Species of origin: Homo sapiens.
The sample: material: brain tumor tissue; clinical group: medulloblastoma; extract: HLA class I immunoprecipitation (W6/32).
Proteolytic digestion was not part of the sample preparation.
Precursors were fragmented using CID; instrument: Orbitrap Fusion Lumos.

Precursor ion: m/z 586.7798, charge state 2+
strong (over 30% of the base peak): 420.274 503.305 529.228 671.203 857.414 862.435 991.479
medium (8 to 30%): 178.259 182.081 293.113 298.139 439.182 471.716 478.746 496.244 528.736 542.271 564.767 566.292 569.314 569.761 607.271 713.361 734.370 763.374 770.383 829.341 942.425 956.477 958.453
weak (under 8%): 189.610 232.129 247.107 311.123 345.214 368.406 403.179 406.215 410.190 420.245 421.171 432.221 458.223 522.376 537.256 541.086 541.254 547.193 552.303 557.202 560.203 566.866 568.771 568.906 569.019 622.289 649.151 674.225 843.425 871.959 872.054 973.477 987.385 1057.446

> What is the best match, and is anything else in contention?
DTVSGFRVEY
Est. probability: 0.99

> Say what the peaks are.
991.479 b9
862.435 b8
857.414 y7
496.244 b9^2
770.383 y6
293.113 y2-18
298.139 b3-18
478.746 y8^2
763.374 b7
182.081 y1
566.292 y4
713.361 y5
956.477 y8
607.271 b6
403.179 b4
311.123 y2
973.477 b9-18
410.190 y3
Another precursor seems to contribute: DVKDYIQEY (2+, m/z 586.78): y3 439.182, b4 458.223, b6 734.370, y7 958.453